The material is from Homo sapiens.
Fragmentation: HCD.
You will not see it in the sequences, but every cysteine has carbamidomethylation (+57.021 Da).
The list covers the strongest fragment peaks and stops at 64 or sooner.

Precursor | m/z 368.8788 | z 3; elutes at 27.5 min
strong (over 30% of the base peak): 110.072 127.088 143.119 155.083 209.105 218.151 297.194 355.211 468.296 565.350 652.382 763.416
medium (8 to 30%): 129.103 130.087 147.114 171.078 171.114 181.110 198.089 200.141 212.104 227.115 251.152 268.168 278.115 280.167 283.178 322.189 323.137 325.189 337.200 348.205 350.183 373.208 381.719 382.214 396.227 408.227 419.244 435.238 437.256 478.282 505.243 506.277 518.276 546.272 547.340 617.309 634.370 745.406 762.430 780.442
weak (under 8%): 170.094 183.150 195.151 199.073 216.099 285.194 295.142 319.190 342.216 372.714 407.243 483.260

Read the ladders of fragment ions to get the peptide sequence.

At charge 3+, a precursor m/z of 368.8788 gives a neutral mass of 1103.615 Da.

Beginning at water plus a proton (19.018), read the y ions from the C-terminus:
y1 147.114: +128.096 = K
y2 218.151: +71.037 = A
y3 355.211: +137.060 = H
y4 468.296: +113.085 = L/I
y5 565.350: +97.054 = P
y6 652.382: +87.032 = S
y7 780.442: +128.060 = Q
The whole peptide (MH+) lies 324.18 above the last y ion, matching a gap, not read here

b series, reading in from the N-terminus, initial value a proton (1.007):
b2 155.083: +154.076 = a gap (could be G + P, in either order)
b3 212.104: +57.021 = G
b4 325.189: +113.085 = L/I

These steps get as far as (154.076 Da)GLQSPLHAK, leaving the gaps open. L stands for leucine or isoleucine, which have the same mass.

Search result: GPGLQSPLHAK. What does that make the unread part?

154.076 = GP (calculated 154.074)
Its calculated mass is 1103.609 Da, and the precursor gives 1103.615.

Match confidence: 99%
Fragment matches:
| m/z | ion |
|---|---|
| 110.072 | immonium H |
| 127.088 | a2 |
| 129.103 | y1-H2O |
| 130.087 | y1-NH3 |
| 143.119 | internal-GL-CO |
| 147.114 | y1 |
| 155.083 | b2 |
| 171.114 | internal-GL |
| 181.110 | internal-HA-CO |
| 198.089 | internal-QS-H2O |
| 200.141 | y2-H2O |
| 209.105 | internal-HA |
| 212.104 | b3 |
| 216.099 | internal-QS |
| 218.151 | y2 |
| 251.152 | internal-LH |
| 268.168 | internal-PGL |
| 283.178 | y5++ |
| 297.194 | a4 |
| 322.189 | internal-LHA |
| 325.189 | b4 |
| 337.200 | y3-H2O |
| 348.205 | internal-PLH |
| 355.211 | y3 |
| 381.719 | y7-H2O++ |
| 382.214 | y7-NH3++ |
| 396.227 | internal-PGLQ |
| 419.244 | internal-PLHA |
| 435.238 | b5-H2O |
| 468.296 | y4 |
| 483.260 | internal-PGLQS |
| 565.350 | y5 |
| 634.370 | y6-H2O |
| 652.382 | y6 |
| 762.430 | y7-H2O |
| 763.416 | y7-NH3 |
| 780.442 | y7 |